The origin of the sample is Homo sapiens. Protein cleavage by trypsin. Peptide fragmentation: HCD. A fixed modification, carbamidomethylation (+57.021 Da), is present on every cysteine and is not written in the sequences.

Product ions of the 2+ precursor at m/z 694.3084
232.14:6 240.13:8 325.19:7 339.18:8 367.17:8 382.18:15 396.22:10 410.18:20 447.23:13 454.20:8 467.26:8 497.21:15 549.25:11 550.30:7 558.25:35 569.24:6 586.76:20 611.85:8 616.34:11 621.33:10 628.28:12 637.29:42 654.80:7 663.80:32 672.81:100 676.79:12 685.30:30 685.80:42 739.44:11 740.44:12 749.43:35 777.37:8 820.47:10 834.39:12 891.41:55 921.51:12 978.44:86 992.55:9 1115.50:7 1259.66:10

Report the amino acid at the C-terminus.
Arginine (R).

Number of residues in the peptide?
Residue count: 14.

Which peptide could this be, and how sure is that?
[+43.0058]-ATGHSGGGCISQGR (confidence 99%)

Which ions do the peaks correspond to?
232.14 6 y(2)
240.13 8 ?
325.19 7 ?
339.18 8 ?
367.17 8 ?
382.18 15 a(4)
396.22 10 ?
410.18 20 b(4)
447.23 13 y(4)
454.20 8 ?
467.26 8 ?
497.21 15 b(5)
549.25 11 y(11)-H2O(2+)
550.30 7 ?
558.25 35 y(11)(2+)
569.24 6 ?
586.76 20 y(12)(2+)
611.85 8 ?
616.34 11 ?
621.33 10 ?
628.28 12 y(13)-H2O(2+)
637.29 42 y(13)(2+)
654.80 7 ?
663.80 32 ?
672.81 100 ?
676.79 12 ?
685.30 30 precursor-H2O(2+)
685.80 42 precursor-NH3(2+)
739.44 11 ?
740.44 12 ?
749.43 35 ?
777.37 8 y(7)
820.47 10 ?
834.39 12 y(8)
891.41 55 y(9)
921.51 12 ?
978.44 86 y(10)
992.55 9 ?
1115.50 7 y(11)
1259.66 10 ?

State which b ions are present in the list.
b4 and b5.

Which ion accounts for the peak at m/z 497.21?
Assignment for m/z 497.21: b(5), i.e. the first 5 residues (ATGHS), charge 1+.